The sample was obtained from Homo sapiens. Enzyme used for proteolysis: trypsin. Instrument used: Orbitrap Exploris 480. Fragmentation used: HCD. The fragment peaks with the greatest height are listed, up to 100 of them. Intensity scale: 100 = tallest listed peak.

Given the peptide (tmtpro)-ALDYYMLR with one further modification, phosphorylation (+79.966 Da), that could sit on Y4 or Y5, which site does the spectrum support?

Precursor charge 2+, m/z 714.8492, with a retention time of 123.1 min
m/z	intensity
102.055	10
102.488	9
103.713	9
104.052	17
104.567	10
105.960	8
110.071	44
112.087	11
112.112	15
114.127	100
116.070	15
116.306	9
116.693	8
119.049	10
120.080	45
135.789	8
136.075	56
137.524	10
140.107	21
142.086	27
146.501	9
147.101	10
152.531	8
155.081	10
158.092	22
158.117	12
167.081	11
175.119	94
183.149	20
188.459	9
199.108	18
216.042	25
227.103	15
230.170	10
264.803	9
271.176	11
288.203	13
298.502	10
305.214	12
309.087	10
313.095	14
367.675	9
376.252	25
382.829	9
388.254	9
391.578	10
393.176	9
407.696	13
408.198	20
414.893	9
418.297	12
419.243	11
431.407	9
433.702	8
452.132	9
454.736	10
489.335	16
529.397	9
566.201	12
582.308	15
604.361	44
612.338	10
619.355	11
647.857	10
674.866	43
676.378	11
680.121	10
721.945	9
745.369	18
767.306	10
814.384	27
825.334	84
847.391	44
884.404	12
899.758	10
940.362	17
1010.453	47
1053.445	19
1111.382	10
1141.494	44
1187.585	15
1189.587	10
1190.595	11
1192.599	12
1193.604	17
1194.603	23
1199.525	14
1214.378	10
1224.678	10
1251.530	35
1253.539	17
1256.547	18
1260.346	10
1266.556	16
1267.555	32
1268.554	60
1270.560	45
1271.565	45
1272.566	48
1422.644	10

The answer is Y4, corresponding to (tmtpro)-ALDY(ph)YMLR. The site that agrees with y4 at 582.308 and b4 at 847.391 is Y4 and not Y5.

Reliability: very high
Ions assigned: y1 (175.119), y2 (288.203), y3 (419.243), y4 (582.308), y5 (825.334), y6 (940.362), y7 (1053.445), b1 (376.252), b2 (489.335), b3 (604.361), b4 (847.391), b5 (1010.453), b6 (1141.494), y1-NH3 (158.092), y2-NH3 (271.176), internal YML (408.198), immonium M (104.052), immonium R-NH3 (112.087), immonium Y (136.075), immonium Y(ph) (216.042), cleaved tag (305.214)